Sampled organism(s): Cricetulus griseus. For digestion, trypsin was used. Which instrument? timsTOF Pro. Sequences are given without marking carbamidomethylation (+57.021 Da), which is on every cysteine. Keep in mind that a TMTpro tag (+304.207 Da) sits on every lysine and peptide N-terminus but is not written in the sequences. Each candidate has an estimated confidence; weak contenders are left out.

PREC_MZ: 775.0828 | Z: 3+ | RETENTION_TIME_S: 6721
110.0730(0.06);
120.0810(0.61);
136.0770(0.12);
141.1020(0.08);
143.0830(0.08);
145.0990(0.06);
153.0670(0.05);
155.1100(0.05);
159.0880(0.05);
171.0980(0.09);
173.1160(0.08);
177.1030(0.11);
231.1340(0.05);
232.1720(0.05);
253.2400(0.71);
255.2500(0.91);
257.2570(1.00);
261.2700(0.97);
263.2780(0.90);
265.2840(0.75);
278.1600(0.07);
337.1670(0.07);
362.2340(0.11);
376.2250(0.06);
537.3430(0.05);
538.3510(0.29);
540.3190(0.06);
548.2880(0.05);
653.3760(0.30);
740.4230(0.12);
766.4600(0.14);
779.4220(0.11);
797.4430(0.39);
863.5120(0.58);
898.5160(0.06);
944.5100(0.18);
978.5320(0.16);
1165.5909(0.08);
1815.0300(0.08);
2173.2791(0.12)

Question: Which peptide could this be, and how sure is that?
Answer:
1. GPPPSGFSTVNDPLDSK [0.99]

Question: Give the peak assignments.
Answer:
  120.0810 imm F
  362.2340 b1
  538.3510 y2
  653.3760 y3
  740.4230 b5
  766.4600 y4
  797.4430 b6
  863.5120 y5
  944.5100 b7
  978.5320 y6

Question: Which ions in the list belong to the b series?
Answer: b1, b5, b6 and b7.

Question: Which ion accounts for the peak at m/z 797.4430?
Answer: Peak m/z 797.4430 -> b6: the first 6 residues (GPPPSG), charge 1+.